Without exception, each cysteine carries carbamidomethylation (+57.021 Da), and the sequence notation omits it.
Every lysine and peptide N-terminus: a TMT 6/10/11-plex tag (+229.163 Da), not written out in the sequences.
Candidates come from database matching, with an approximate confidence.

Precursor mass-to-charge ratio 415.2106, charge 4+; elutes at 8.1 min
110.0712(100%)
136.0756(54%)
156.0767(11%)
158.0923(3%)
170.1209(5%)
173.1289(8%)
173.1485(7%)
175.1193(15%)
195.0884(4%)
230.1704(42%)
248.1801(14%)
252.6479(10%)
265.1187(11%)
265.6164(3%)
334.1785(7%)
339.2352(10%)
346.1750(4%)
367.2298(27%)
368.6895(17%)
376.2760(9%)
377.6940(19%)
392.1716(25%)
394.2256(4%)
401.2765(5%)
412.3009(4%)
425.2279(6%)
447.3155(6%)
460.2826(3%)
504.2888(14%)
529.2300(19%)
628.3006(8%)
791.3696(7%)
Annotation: 175.12 y(1), 392.17 y(3), 529.23 y(4), 265.12 y(4)++, 628.30 y(5), 791.37 y(6), 367.23 b(1), 504.29 b(2), 252.65 b(2)++, 334.18 b(3)++, 377.69 b(4)++, 158.09 y(1)-NH3, 368.69 b(4)-H2O++, 425.23 b(5)-H2O++, 339.24 a(1), 195.09 int(HG), 110.07 imm. H, 136.08 imm. Y, 230.17 intact tag
Best candidate: HHYSLYVHGCR
Conf.: 99%
Other contenders: none found
Formula: C71[13C]4H109N22[15N]O18S | Error: -0.8 ppm | Matched intensity: 83% | Bonds covered: 9 of 10 | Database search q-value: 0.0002 | Source protein: Calsyntenin-1 (CLSTN1, O94985) | Position in protein: 416-426 | Species: Homo sapiens

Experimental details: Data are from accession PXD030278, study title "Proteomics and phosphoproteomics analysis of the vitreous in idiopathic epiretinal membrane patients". The sample was obtained from Homo sapiens. Vitreous lysed with protease and phosphatase inhibitors, acetone-precipitated, trypsin-digested, TMT-labelled, high-pH RP fractionated into 9 fractions, IMAC phosphopeptide enrichment; nanoLC-MS/MS on Orbitrap Exploris 480 with FAIMS, DDA HCD. Sample details: material: vitreous humor. Peptides were generated by digestion with trypsin. Which instrument and fragmentation? Orbitrap Exploris 480 and HCD.